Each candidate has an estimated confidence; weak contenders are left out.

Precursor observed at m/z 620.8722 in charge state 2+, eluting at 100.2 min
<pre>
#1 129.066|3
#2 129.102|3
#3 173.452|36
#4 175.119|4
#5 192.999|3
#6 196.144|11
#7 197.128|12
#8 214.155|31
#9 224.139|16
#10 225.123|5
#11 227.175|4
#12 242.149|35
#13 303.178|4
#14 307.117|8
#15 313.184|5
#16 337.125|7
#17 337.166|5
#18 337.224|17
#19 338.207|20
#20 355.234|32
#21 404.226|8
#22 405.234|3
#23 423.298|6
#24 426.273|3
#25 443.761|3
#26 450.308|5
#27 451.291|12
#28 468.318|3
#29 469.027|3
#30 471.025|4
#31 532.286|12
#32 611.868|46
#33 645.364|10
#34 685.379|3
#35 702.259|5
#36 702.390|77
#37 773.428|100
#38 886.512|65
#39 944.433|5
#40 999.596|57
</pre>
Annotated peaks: internal-AG 129.066 | y1 175.119 | a2 214.155 | b2-H2O 224.139 | b2-NH3 225.123 | internal-LL 227.175 | b2 242.149 | y3 303.178 | b3-H2O 337.224 | b3-NH3 338.207 | b3 355.234 | y4 404.226 | y9^2 443.761 | b4-H2O 450.308 | b4-NH3 451.291 | b4 468.318 | y5 532.286 | precursor-H2O^2 611.868 | y6 645.364 | y7 702.390 | y8 773.428 | y9 886.512 | y10 999.596
Peptide call: QLLLAGLQTAGR (confidence 75%)
Precursor neutral mass: 1239.730 Da

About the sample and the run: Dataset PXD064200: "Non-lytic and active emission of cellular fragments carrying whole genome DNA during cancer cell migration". The analysed material came from Mus musculus. The proteins underwent trypsin digestion. Instrument: Orbitrap Fusion.